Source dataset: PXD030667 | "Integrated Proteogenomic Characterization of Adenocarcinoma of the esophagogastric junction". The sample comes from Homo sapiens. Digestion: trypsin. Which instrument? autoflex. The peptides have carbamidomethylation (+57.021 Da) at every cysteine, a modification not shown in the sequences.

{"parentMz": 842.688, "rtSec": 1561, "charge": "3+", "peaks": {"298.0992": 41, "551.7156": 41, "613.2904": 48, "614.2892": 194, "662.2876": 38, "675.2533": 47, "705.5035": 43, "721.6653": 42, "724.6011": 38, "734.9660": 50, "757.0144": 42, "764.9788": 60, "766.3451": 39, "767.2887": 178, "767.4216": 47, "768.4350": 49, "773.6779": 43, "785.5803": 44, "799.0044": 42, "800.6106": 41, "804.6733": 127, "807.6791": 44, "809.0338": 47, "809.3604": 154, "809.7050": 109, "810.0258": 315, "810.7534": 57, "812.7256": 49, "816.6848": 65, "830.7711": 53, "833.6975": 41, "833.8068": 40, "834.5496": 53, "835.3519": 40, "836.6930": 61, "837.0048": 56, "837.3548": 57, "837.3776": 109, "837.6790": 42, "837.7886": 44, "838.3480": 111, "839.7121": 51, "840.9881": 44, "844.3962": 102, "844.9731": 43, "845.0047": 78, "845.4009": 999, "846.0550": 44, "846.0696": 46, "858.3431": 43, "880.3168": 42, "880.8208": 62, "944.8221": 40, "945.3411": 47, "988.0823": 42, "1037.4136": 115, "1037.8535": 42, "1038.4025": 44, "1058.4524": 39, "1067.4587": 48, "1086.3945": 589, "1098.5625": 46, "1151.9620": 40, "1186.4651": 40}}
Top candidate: LLKPGEEPSEY(+79.97)TDEEDTKDHN
Conf.: very low
Alternative assignments: LLKPGEEPS(+79.97)EYTDEEDTKDHN, very low; LLKPGEEPSEYT(+79.97)DEEDTKDHN, very low
Taxon: Homo sapiens
Precursor neutral mass: 2525.042 Da
Fragment matches (best match): y9++ 551.7156 | y5 614.2892 | b11++ 662.2876 | y18+++ 724.6011 | b7 767.4216 | p-H3PO4+++ 810.0258 | p-H2O+++ 836.6930 | p-NH3+++ 837.0048 | y7 858.3431 | y14++ 880.3168 | y14++ iso1 880.8208 | y15++ 944.8221 | y17++ 1037.8535 | y18++ 1086.3945 | y10-NH3 1186.4651